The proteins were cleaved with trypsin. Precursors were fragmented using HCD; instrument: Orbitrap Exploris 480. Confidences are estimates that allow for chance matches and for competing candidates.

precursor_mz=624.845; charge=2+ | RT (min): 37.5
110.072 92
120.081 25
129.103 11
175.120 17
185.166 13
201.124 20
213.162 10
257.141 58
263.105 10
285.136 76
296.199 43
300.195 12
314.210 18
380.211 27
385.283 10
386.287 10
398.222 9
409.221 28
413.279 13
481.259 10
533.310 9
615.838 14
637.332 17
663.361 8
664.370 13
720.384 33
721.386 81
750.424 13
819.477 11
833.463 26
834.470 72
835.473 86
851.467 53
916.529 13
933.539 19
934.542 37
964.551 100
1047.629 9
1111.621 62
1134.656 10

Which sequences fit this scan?
HFLTILDFSR, 0.99

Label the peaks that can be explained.
964.551: y8; 110.072: imm H; 285.136: b2; 1111.621: y9; 257.141: a2; 851.467: y7; 409.221: y3; 380.211: b3-H2O; 833.463: y7-H2O; 120.081: imm F; 175.120: y1; 637.332: y5; 615.838: precursor-H2O^2; 750.424: y6; 481.259: b4-H2O; 263.105: int DF; 398.222: b3
Apparently also in the isolation window: ISLVIGGGNIFR (2+, m/z 623.37): 201.124: b2; 314.210: b3; 413.279: b4; 663.361: y6; 720.384: y7